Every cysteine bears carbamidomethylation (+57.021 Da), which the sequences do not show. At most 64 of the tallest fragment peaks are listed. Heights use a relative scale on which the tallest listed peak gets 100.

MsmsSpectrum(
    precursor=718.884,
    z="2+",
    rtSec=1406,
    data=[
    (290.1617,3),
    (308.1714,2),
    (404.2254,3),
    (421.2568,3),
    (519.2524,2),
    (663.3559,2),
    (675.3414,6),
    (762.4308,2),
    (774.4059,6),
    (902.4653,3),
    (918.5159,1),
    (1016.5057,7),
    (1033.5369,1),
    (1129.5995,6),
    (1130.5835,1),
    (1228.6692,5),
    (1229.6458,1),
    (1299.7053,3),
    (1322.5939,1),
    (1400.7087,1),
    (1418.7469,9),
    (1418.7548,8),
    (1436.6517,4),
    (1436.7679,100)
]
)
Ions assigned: y3 +TQR (404.2254), y4 +D (519.2524), y6 +GV (675.3414), y7 +V (774.4059), y8 +Q (902.4653), y9 +N (1016.5057), y10 +I (1129.5995), y11 +V (1228.6692), y12 +A (1299.7053), b3 +HAV (308.1714), b4 +I (421.2568), b6 +NQ (663.3559), b7 +V (762.4308), b9 +GV (918.5159), b10 +D (1033.5369), b3-H2O (290.1617), precursor (1436.7679)
ID: HAVINQVGVDTQR
ID confidence: 99%
Other candidates: none in contention
Molecular formula: C60H101N21O20; Calculated mass: 1435.7532 Da; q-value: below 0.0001

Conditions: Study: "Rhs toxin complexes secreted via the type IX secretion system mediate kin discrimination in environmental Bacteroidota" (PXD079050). Biological source: Chryseobacterium nematophagum. Experimental condition: material: culture supernatant (secreted proteins); genotype: wild type; time: overnight culture; extract: TCA precipitation. Protein digestion was performed with trypsin. Acquisition instrument: timsTOF HT.